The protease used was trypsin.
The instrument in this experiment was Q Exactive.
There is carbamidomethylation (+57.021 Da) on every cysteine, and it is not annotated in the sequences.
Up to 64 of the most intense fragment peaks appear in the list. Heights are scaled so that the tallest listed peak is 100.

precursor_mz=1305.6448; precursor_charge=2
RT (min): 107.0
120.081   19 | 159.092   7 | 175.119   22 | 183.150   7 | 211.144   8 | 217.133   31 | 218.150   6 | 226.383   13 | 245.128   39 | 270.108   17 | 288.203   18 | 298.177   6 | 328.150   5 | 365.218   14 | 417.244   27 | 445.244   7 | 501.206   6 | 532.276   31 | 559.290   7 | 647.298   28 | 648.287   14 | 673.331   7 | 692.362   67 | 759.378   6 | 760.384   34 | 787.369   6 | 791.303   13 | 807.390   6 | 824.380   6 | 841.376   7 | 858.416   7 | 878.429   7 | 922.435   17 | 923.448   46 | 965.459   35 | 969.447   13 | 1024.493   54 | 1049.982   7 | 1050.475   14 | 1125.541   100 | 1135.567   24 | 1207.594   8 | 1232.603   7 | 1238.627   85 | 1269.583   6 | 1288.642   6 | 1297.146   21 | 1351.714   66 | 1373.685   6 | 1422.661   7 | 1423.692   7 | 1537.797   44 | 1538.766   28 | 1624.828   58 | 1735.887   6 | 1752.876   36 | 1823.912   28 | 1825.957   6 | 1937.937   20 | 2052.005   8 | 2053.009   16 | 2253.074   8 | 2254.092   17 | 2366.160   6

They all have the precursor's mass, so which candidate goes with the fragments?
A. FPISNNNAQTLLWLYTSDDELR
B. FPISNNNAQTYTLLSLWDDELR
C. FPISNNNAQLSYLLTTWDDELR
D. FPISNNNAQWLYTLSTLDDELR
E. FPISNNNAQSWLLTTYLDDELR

Answer: E

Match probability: 99%
Peak labels: 1125.541 (y(9)), 1238.627 (y(10)), 1351.714 (y(11)), 1624.828 (y(13)), 1024.493 (y(8)), 923.448 (y(7)), 1537.797 (y(12)), 245.128 (b(2)), 1752.876 (y(14)), 760.384 (y(6)), 532.276 (y(4)), 217.133 (a(2)), 647.298 (y(5)), 1823.912 (y(15)), 417.244 (y(3)), 175.119 (y(1)), 120.081 (Imm-F), 288.203 (y(2)), 2254.092 (y(19) isotope), 2053.009 (y(17) isotope), 969.447 (b(9)-NH3), 2253.074 (y(19)), 211.144 (internal PI), 2052.005 (y(17)), 559.290 (b(5)), 858.416 (b(8)), 673.331 (b(6)), 841.376 (b(8)-NH3), 183.150 (internal PI-CO), 159.092 (Imm-W), 445.244 (b(4)), 787.369 (b(7)), 2366.160 (y(20)), 298.177 (internal PIS), 759.378 (a(7))